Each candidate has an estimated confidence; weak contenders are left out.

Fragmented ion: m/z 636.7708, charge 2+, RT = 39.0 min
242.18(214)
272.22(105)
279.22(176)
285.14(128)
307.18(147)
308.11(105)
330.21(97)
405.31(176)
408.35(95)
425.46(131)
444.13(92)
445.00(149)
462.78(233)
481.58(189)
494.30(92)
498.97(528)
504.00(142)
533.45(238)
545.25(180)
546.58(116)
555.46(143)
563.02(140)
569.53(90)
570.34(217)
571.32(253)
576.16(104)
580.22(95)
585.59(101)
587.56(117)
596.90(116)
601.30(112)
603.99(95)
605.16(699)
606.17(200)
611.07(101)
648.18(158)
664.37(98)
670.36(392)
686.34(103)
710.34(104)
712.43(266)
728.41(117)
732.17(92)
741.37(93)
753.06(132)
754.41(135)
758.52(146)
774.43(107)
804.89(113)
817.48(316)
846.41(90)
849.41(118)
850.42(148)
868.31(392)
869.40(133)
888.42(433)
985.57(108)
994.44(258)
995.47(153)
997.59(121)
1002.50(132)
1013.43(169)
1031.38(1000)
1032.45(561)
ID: IQYYC(cam)HEPY
Match probability: 0.99
Mass error: -0.8 ppm
Bonds covered: 5 of 8
From protein: Complement C1r subcomponent (C1R, P00736)
Residues: 402-410
Observed mass: 1271.527 Da
Order not shown by the fragments: Y4-C5, H6-E7, P8-Y9
Assigned peaks:
- 242.18: b2
- 279.22: y2
- 405.31: b3
- 545.25: y4
- 580.22: y8++
- 710.34: b5-H2O
- 728.41: b5
- 868.31: y6
- 869.40: y6 M+1
- 994.44: b7
- 995.47: b7 M+1
- 1013.43: y7-H2O
- 1031.38: y7
- 1032.45: y7 M+1

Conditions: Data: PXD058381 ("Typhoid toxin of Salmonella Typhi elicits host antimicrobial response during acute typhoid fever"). Origin (species): Homo sapiens. Conditions of this sample: material: blood plasma, immunodepleted of 14 abundant proteins. For digestion, trypsin was used. For these measurements the instrument was LTQ Orbitrap Elite and fragmentation was done by CID. Low-resolution MS/MS; allow 0.5 m/z on fragment masses.